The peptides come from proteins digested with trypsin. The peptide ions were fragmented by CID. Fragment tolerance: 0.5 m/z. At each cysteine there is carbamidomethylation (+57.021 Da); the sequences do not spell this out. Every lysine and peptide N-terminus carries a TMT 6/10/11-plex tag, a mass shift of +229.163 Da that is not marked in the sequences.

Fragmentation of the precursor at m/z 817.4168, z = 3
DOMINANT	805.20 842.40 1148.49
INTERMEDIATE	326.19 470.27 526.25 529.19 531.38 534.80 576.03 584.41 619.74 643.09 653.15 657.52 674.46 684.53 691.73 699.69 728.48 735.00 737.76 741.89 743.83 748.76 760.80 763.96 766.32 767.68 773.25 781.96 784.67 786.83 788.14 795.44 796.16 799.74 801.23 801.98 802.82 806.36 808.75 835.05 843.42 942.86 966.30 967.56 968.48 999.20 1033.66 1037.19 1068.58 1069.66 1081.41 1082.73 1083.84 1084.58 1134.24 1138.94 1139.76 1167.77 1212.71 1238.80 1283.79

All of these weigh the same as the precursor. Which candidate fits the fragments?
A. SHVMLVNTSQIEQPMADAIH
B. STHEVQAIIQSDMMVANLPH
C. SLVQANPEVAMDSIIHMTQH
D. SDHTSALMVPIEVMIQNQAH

Candidate C: SLVQANPEVAMDSIIHMTQH. Matched b and y ions: 6 for A, 4 for B, 19 for C and 6 for D.

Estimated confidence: confident, 99%
Peak labels: 529.19 is b3, 584.41 is b9 2+, 619.74 is b10 2+, 653.15 is y5, 657.52 is b4, 674.46 is y18 3+, 691.73 is y12 2+, 728.48 is b5, 766.32 is y6, 805.20 is y14 2+, 842.40 is b6, 843.42 is b6 isotope, 966.30 is y8, 1033.66 is b17 2+, 1068.58 is b8, 1069.66 is b8 isotope, 1081.41 is y9, 1148.49 is b19 2+, 1167.77 is b9, 1238.80 is b10